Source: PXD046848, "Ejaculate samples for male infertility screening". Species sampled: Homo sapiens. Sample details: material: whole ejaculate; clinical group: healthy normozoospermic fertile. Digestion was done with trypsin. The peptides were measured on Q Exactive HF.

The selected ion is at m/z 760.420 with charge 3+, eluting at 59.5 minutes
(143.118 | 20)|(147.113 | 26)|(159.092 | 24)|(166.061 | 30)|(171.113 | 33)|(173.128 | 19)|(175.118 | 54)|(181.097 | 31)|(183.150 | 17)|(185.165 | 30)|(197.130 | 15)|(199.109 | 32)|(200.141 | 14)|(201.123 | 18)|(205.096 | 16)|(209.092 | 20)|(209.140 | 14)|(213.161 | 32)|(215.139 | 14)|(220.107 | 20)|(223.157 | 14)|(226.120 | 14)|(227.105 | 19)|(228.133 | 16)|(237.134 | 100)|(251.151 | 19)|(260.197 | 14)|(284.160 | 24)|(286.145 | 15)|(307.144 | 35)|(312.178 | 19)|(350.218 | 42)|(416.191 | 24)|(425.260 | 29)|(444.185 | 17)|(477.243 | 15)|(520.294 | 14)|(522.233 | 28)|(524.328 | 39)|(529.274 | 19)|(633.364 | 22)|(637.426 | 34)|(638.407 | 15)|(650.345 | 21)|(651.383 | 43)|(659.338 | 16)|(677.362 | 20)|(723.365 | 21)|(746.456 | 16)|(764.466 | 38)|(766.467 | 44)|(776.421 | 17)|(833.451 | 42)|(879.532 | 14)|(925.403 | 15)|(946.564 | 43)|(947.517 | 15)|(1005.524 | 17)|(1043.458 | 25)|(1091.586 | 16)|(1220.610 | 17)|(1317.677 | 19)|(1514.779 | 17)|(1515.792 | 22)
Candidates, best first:
1. VHITSLLPTPEDN(-nh3)LEIVLHR 0.70
Precursor neutral mass: 2278.238 Da
Peaks accounted for:
m/z 171.113: internal-PT-CO
m/z 173.128: internal-SL-CO
m/z 175.118: y1
m/z 181.097: internal-PT-H2O
m/z 185.165: internal-IV-CO
m/z 197.130: internal-IT-H2O
m/z 199.109: internal-PT
m/z 201.123: internal-SL
m/z 209.140: a2
m/z 213.161: internal-IV
m/z 215.139: internal-IT
m/z 223.157: internal-HI-CO
m/z 237.134: b2
m/z 251.151: internal-HI
m/z 312.178: y2
m/z 350.218: b3
m/z 425.260: y3
m/z 520.294: b5-H2O
m/z 524.328: y4
m/z 633.364: b6-H2O
m/z 637.426: y5
m/z 650.345: y11-H2O²⁺
m/z 651.383: b6
m/z 659.338: y11²⁺
m/z 746.456: b7-H2O
m/z 764.466: b7
m/z 766.467: y6
m/z 879.532: y7
m/z 1091.586: y9
m/z 1220.610: y10
m/z 1317.677: y11
m/z 1515.792: y13